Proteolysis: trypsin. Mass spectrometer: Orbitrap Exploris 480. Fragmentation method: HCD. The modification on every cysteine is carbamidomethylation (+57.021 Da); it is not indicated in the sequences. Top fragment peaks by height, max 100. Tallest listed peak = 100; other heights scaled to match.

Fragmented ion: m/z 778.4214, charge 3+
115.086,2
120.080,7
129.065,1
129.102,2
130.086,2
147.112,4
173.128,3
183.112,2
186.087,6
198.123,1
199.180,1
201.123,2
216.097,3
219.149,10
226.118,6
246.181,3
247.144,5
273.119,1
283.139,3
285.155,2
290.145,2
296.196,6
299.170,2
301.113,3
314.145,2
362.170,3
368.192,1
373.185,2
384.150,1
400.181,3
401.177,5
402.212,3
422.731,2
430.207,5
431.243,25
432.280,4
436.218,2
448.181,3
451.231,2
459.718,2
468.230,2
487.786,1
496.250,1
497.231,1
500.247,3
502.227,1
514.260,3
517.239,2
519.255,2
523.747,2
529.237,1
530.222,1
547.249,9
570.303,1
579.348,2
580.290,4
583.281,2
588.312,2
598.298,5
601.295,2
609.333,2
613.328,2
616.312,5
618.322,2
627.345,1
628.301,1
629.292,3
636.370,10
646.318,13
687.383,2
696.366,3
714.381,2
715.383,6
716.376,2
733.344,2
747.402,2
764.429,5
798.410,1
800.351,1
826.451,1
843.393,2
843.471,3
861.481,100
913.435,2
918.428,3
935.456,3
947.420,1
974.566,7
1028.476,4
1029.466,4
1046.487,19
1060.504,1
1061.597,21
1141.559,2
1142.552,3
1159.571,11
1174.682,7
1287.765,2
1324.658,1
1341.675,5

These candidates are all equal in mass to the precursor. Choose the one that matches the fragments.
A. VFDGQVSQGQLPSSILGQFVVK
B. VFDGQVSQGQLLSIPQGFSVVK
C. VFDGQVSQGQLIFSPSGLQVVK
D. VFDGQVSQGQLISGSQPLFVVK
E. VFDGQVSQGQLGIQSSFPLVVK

The answer is B.

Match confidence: 99%
Fragment annotation:
  147.112 y1
  246.181 y2
  173.128 y3 2+
  432.280 y4
  579.348 y5
  636.370 y6
  764.429 y7
  861.481 y8
  431.243 y8 2+
  974.566 y9
  487.786 y9 2+
  1061.597 y10
  1174.682 y11
  1287.765 y12
  247.144 b2
  362.170 b3
  547.249 b5
  646.318 b6
  733.344 b7
  918.428 b9
  1046.487 b10
  1159.571 b11
  129.102 y1-H2O
  130.086 y1-NH3
  747.402 y7-NH3
  843.471 y8-H2O
  422.731 y8-NH3 2+
  401.177 b4-H2O
  529.237 b5-H2O
  530.222 b5-NH3
  629.292 b6-NH3
  843.393 b8-H2O
  1028.476 b10-H2O
  1029.466 b10-NH3
  1141.559 b11-H2O
  1142.552 b11-NH3
  1341.675 b13-H2O
  219.149 a2
  519.255 a5
  618.322 a6
  183.112 internal LS-H2O
  186.087 internal GQ
  198.123 internal PQ-CO
  201.123 internal LS
  216.097 internal SQ
  226.118 internal PQ
  273.119 internal SQG
  283.139 internal PQG
  285.155 internal GQV
  299.170 internal GQL
  301.113 internal DGQ
  314.145 internal QGQ
  400.181 internal DGQV
  430.207 internal PQGF
  448.181 internal FDGQ
  517.239 internal PQGFS
  120.080 F immonium